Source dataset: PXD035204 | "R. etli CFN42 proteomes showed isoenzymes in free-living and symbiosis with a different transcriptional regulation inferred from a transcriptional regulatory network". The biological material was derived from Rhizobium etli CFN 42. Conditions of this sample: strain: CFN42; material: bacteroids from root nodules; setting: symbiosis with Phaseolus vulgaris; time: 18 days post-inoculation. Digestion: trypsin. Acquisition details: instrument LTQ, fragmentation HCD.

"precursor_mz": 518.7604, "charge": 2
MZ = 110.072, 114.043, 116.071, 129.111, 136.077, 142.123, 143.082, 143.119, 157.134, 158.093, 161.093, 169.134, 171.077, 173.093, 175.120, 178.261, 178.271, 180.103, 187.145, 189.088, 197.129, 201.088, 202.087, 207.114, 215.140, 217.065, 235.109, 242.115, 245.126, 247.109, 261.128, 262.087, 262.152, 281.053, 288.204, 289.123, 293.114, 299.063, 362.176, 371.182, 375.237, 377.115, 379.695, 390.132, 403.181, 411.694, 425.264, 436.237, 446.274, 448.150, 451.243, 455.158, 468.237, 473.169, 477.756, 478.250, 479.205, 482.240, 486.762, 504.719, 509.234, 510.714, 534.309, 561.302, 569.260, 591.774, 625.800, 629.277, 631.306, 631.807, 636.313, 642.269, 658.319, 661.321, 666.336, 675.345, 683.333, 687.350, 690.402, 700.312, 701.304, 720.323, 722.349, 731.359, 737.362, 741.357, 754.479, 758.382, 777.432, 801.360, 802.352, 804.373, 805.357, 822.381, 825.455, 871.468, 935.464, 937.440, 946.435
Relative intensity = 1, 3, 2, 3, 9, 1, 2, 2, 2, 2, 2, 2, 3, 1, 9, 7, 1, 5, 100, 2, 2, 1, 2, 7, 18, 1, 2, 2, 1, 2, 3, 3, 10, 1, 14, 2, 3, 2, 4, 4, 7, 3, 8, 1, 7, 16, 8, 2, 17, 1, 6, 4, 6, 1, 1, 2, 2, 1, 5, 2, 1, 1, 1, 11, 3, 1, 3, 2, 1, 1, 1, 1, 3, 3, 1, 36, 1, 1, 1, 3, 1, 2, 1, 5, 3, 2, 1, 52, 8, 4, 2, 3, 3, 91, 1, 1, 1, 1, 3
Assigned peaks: 175.120 [y1]; 262.152 [y2]; 375.237 [y3]; 446.274 [y4]; 561.302 [y5]; 675.345 [y6]; 822.381 [y7]; 411.694 [y7²⁺]; 935.464 [y8]; 468.237 [y8²⁺]; 215.140 [b2]; 362.176 [b3]; 158.093 [y1-NH3]; 245.126 [y2-NH3]; 658.319 [y6-NH3]; 758.382 [y7-CH4SO]; 804.373 [y7-H2O]; 805.357 [y7-NH3]; 379.695 [y7-CH4SO²⁺]; 403.181 [y7-NH3²⁺]; 871.468 [y8-CH4SO]; 436.237 [y8-CH4SO²⁺]; 197.129 [b2-H2O]; 187.145 [a2]; 486.762 [parent-CH4SO²⁺]; 261.128 [internal IM[+15.9949]]; 262.087 [internal M[+15.9949]N]; 377.115 [internal M[+15.9949]ND]; 448.150 [internal M[+15.9949]NDA]
Peptide matches:
  TIM[+15.9949]NDALSR (confidence 99%)
Modified residues: oxidation on M3
Molecular formula: C41H73N13O16S
Theoretical neutral mass: 1035.5019 Da
Precursor error: +4.2 ppm
Observed mass: 1035.506 Da
Residues the ladder does not order: none